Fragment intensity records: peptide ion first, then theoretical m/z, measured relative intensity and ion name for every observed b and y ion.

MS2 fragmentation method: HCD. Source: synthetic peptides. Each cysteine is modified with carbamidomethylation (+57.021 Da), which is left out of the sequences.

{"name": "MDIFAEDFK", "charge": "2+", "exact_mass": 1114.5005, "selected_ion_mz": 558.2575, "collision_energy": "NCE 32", "ms2": [[147.113, 90, "y1"], [247.075, 820, "b2"], [294.181, 400, "y2"], [360.159, 170, "b3"], [409.208, 170, "y3"], [507.227, 10, "b4"], [538.251, 140, "y4"], [609.288, 590, "y5"], [756.356, 1000, "y6"], [869.440, 490, "y7"], [984.467, 470, "y8"]]}

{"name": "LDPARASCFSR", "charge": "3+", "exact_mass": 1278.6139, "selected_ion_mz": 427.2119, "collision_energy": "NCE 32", "ms2": [[175.119, 70, "y1"], [229.118, 80, "b2"], [262.151, 30, "y2"], [409.219, 40, "y3"], [442.214, 30, "y7^2+"], [477.732, 240, "y8^2+"], [526.259, 1000, "y9^2+"], [569.250, 20, "y4"], [583.772, 50, "y10^2+"], [656.282, 10, "y5"], [727.319, 50, "y6"]]}

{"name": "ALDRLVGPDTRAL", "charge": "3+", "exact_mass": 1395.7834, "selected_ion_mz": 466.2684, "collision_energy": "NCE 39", "ms2": [[132.102, 30, "y1"], [185.128, 80, "b2"], [203.139, 30, "y2"], [228.632, 30, "b4^2+"], [300.155, 20, "b3"], [336.687, 170, "y6^2+"], [359.240, 40, "y3"], [456.257, 410, "b4"], [460.288, 1000, "y4"], [549.325, 80, "y10^2+"], [569.341, 160, "b5"], [575.315, 340, "y5"], [597.833, 10, "b11^2+"], [606.838, 150, "y11^2+"], [663.380, 50, "y12^2+"], [668.409, 40, "b6"], [672.367, 80, "y6"], [725.430, 80, "b7"], [729.389, 190, "y7"], [828.457, 40, "y8"], [941.541, 20, "y9"]]}

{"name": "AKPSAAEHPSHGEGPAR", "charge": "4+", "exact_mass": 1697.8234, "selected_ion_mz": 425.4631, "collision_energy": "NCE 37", "ms2": [[172.108, 20, "y3^2+"], [175.119, 190, "y1"], [200.139, 100, "b2"], [246.156, 30, "y2"], [343.209, 60, "y3"], [348.837, 20, "y10^3+"], [362.180, 260, "y7^2+"], [400.230, 460, "y4"], [405.696, 100, "y8^2+"], [454.223, 160, "y9^2+"], [468.220, 160, "y14^3+"], [522.752, 90, "y10^2+"], [529.273, 80, "y5"], [586.294, 450, "y6"], [622.792, 50, "y12^2+"], [658.311, 50, "y13^2+"], [701.827, 90, "y14^2+"], [723.353, 190, "y7"], [750.353, 30, "y15^2+"], [810.385, 190, "y8"], [907.438, 1000, "y9"], [1044.497, 60, "y10"]]}

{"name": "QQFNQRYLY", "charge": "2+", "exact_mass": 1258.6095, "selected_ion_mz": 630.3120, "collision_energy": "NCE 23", "ms2": [[182.081, 840, "y1"], [257.124, 450, "b2"], [295.165, 400, "y2"], [401.701, 30, "b6^2+"], [404.193, 90, "b3"], [428.719, 30, "y6^2+"], [458.229, 80, "y3"], [483.233, 390, "b7^2+"], [502.253, 160, "y7^2+"], [518.236, 60, "b4"], [539.775, 1000, "b8^2+"], [566.283, 70, "y8^2+"], [614.330, 430, "y4"], [646.294, 20, "b5"], [742.388, 340, "y5"], [802.395, 80, "b6"], [856.431, 570, "y6"], [965.459, 110, "b7"], [1003.500, 1000, "y7"], [1078.543, 80, "b8"], [1131.558, 60, "y8"]]}

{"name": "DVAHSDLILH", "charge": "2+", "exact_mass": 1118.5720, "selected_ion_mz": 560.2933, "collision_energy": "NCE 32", "ms2": [[156.077, 1000, "y1"], [215.103, 150, "b2"], [269.161, 270, "y2"], [286.140, 20, "b3"], [382.245, 20, "y3"], [417.727, 230, "y7^2+"], [423.199, 100, "b4"], [453.246, 140, "y8^2+"], [495.329, 30, "y4"], [502.780, 20, "y9^2+"], [510.231, 60, "b5"], [610.356, 40, "y5"], [625.258, 200, "b6"], [697.388, 180, "y6"], [738.342, 370, "b7"], [834.447, 100, "y7"], [851.426, 270, "b8"], [905.484, 70, "y8"], [964.510, 90, "b9"]]}

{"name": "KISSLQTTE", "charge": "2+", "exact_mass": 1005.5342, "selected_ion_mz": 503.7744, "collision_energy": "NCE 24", "ms2": [[148.060, 967, "y1"], [242.186, 110, "b2"], [249.108, 1000, "y2"], [329.218, 121, "b3"], [350.156, 396, "y3"], [379.724, 132, "b7^2+"], [416.250, 77, "b4"], [430.248, 77, "b8^2+"], [478.214, 198, "y4"], [529.334, 286, "b5"], [591.298, 33, "y5"], [657.393, 539, "b6"], [678.330, 22, "y6"], [758.441, 539, "b7"], [765.362, 55, "y7"], [859.488, 417, "b8"]]}

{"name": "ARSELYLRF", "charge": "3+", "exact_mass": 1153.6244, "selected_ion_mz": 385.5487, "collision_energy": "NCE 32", "ms2": [[158.092, 10, "b3^2+"], [166.086, 40, "y1"], [222.614, 10, "b4^2+"], [228.146, 100, "b2"], [299.671, 10, "y4^2+"], [315.178, 90, "b3"], [322.187, 160, "y2"], [417.229, 80, "b7^2+"], [435.271, 680, "y3"], [444.220, 1000, "b4"], [557.304, 300, "b5"], [598.335, 560, "y4"], [711.419, 40, "y5"], [720.367, 30, "b6"]]}